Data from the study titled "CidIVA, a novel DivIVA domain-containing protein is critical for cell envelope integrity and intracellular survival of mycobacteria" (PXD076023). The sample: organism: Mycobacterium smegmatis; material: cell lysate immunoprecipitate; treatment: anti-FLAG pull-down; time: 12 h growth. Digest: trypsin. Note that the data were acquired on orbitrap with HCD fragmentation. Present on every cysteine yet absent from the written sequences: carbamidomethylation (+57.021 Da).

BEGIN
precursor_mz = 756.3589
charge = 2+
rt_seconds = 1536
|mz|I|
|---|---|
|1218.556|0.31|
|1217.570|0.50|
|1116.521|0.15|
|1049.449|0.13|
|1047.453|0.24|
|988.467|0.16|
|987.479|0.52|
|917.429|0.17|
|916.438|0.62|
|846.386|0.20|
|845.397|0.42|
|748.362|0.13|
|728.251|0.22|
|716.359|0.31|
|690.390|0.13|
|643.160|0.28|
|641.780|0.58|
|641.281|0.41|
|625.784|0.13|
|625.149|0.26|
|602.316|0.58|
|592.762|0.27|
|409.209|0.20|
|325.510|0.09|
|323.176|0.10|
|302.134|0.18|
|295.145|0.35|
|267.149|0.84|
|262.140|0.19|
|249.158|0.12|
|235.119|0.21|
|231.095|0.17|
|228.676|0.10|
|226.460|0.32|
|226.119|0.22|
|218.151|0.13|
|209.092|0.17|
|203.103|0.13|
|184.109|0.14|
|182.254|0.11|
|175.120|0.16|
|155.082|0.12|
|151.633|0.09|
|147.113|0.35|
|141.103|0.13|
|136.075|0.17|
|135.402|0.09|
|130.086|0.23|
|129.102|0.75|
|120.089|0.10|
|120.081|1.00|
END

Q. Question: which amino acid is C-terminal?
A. K, lysine.

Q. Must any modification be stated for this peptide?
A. No, none to report.

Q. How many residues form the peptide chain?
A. A total of 14 residues.

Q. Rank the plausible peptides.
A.
1. FFTEAAENPDTAAK - strong, 90%

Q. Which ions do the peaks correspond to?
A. 120.081: Imm-F | 129.102: y1-H2O | 130.086: y1-NH3 | 147.113: y1 | 218.151: y2 | 267.149: a2 | 295.145: b2 | 302.134: internal TEA | 602.316: y6 | 716.359: y7 | 845.397: y8 | 916.438: y9 | 987.479: y10 | 1116.521: y11 | 1217.570: y12

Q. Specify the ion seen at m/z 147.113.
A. The peak at m/z 147.113 comes from y1, that is, the last residue (K), charge 1+.

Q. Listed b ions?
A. b2.

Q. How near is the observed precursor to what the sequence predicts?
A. From the calculated m/z, 756.3543, an error of +6.1 ppm follows.

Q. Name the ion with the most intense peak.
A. The peak at m/z 120.081 is Imm-F: the immonium ion of phenylalanine.